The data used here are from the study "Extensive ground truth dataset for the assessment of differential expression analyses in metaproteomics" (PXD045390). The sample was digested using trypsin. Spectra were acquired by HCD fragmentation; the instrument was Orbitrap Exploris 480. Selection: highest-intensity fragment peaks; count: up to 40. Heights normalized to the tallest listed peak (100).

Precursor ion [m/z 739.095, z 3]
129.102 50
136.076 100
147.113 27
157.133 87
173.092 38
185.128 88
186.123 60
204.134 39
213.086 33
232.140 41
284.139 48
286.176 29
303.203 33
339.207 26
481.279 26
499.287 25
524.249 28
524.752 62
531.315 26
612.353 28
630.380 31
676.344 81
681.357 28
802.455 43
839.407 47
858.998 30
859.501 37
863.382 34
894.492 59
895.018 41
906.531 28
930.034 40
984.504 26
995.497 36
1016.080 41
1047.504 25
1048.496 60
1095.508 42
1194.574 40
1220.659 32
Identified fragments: Imm-Y at 136.076; b2 at 185.128; a2 at 157.133; y2-H2O at 186.123; y1-H2O at 129.102; y15(2+) at 802.455; y20(2+) at 1016.080; y18(2+) at 930.034; y2 at 204.134; int(AT) at 173.092; y16(2+) 13C at 859.501; y3 at 303.203; y11 at 1220.659; y6 at 630.380; y16(2+) at 858.998; b3 at 286.176; y8 at 906.531; y1 at 147.113; b6-H2O at 481.279; b4-H2O at 339.207; y5 at 531.315; b6 at 499.287
Best hit: LATAAALAALKDQAYLVEVVGK (favoured, 65%); LATAAAIAALKDQAYLVEVVGK (outside chance, 30%)
The I/L forms fit the peaks equally well.
Precursor neutral mass: 2214.263 Da